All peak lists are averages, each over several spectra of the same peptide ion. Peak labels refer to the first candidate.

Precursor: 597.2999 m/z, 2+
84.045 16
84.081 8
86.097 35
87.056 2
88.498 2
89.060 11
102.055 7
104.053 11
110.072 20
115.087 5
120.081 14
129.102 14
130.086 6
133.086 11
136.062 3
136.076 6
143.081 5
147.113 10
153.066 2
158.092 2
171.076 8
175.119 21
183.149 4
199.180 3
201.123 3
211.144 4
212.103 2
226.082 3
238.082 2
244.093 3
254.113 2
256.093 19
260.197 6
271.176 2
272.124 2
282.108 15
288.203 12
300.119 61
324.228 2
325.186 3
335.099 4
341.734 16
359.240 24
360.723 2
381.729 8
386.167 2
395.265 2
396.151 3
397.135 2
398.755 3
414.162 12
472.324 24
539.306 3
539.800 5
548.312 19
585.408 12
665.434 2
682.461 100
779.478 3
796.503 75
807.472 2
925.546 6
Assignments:
175.119 y1
288.203 y2
359.240 y3
472.324 y4
585.408 y5
682.461 y6
341.734 y6^2
796.503 y7
398.755 y7^2
925.546 y8
158.092 y1-NH3
271.176 y2-NH3
665.434 y6-NH3
779.478 y7-NH3
171.076 b2-H3PO4
300.119 b3-H3PO4
414.162 b4-H3PO4
548.312 prec-H3PO4^2
183.149 internal PL-CO
211.144 internal PL
212.103 internal NP
226.082 internal EN-H2O
244.093 internal EN
324.228 internal PLL
325.186 internal NPL
395.265 internal PLLA
84.045 imm E-H2O
86.097 imm L/I
87.056 imm N
102.055 imm E
Plausible peptides:
1. TS[+79.9663]ENPLLALR | 0.75
2. T[+79.9663]SENPLLALR | 0.20
Positional isomers that this scan does not fully resolve.
From protein: Bifunctional chorismate mutase/prephenate dehydratase (pheA, P0A9J8) | Position in protein: 2-11 | Protein's organism: Escherichia coli

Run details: Sample: Escherichia coli. Fragmentation was done with HCD.